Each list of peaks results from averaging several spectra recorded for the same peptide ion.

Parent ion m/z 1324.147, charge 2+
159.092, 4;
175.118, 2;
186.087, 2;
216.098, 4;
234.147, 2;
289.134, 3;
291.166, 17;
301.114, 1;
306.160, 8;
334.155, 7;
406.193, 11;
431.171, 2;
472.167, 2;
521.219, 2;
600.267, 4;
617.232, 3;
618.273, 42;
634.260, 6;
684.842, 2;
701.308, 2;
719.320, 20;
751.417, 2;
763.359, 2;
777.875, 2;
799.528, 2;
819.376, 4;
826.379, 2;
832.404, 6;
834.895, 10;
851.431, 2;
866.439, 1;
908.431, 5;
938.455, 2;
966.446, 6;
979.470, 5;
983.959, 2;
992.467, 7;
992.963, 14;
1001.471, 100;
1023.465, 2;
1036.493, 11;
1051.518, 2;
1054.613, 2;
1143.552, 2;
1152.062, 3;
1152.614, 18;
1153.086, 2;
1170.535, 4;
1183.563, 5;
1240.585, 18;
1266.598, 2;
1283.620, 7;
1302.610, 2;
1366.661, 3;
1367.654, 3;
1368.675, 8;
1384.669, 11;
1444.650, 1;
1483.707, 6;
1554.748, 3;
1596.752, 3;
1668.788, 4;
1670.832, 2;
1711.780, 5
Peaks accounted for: 234.147 [y2 +SK] | 291.166 [y3 +G] | 406.193 [y4 +D] | 521.219 [y5 +D] | 618.273 [y6 +P] | 719.320 [y7 +T] | 832.404 [y8 +I] | 1036.493 [y10 +GF] | 1183.563 [y11 +F] | 1240.585 [y12 +G] | 1368.675 [y13 +K] | 684.842 [y13²⁺] | 1483.707 [y14 +D] | 1554.748 [y15 +A] | 777.875 [y15²⁺] | 1001.471 [y18²⁺ +WFN] | 600.267 [y6-H2O] | 701.308 [y7-H2O] | 992.467 [y18-H2O²⁺] | 992.963 [y18-NH3²⁺] | 186.087 [int(NA)] | 301.114 [int(NAD)] | 306.160 [int(WF-CO)] | 334.155 [int(WF)] | 472.167 [int(PDDGS)] | 159.092 [imm. W]
Sequence: M[Oxidation]TGIVKWFNADKGFGFITPDDGSK (prob. 0.65); alternatively M[Oxidation]TGLVKWFNADKGFGFITPDDGSK (prob. 0.30)

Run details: Sample source (organism): Escherichia coli. Fragmentation method: HCD.